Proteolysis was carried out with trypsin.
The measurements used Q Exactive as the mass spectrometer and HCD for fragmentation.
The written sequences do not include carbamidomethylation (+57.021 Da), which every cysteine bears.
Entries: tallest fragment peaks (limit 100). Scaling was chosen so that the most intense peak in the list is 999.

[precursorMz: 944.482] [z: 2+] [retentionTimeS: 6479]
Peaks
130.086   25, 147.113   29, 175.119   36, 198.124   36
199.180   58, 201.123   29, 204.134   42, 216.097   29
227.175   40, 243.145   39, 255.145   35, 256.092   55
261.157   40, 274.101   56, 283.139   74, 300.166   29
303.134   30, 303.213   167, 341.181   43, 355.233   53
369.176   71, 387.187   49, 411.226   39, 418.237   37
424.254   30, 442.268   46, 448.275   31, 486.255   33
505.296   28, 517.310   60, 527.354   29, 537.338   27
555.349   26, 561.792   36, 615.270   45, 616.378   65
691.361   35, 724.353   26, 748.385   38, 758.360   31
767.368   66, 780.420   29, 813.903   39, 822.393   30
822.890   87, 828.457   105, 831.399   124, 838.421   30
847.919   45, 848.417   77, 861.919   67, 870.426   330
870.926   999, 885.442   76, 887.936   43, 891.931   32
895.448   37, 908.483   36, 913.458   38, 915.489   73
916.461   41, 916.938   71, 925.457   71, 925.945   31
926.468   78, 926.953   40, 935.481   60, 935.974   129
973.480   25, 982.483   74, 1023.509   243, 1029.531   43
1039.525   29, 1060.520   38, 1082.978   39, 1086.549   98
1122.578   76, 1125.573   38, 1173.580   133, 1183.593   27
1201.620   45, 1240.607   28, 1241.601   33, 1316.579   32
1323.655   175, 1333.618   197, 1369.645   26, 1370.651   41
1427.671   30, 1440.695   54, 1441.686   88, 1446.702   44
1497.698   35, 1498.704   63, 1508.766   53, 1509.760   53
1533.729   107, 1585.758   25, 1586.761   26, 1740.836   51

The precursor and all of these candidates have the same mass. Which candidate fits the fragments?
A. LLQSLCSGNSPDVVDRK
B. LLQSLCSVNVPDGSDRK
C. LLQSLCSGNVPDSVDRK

A. In terms of matched b and y ions, the counts are 23 for A, 16 for B and 20 for C.

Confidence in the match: high, 99%
Explained peaks: 1333.618 y(12), 303.213 y(2), 1173.580 y(11), 935.974 parent-NH3++, 831.399 y(15)++, 1533.729 y(14), 828.457 y(7), 1086.549 y(10), 822.890 y(15)-NH3++, 915.489 y(8), 767.368 y(14)++, 616.378 y(5), 935.481 parent-H2O++, 517.310 y(4), 199.180 a(2), 355.233 b(3), 442.268 b(4), 1446.702 y(13), 1029.531 y(9), 887.936 y(16)++, 227.175 b(2), 411.226 internal PDVV, 1060.520 b(10), 418.237 y(3), 1316.579 y(12)-NH3, 758.360 y(14)-H2O++, 424.254 b(4)-H2O, 822.393 y(15)-H2O++, 147.113 y(1), 527.354 a(5), 537.338 b(5)-H2O, 1586.761 b(15) isotope, 555.349 b(5), 973.480 b(9), 1585.758 b(15), 130.086 y(1)-NH3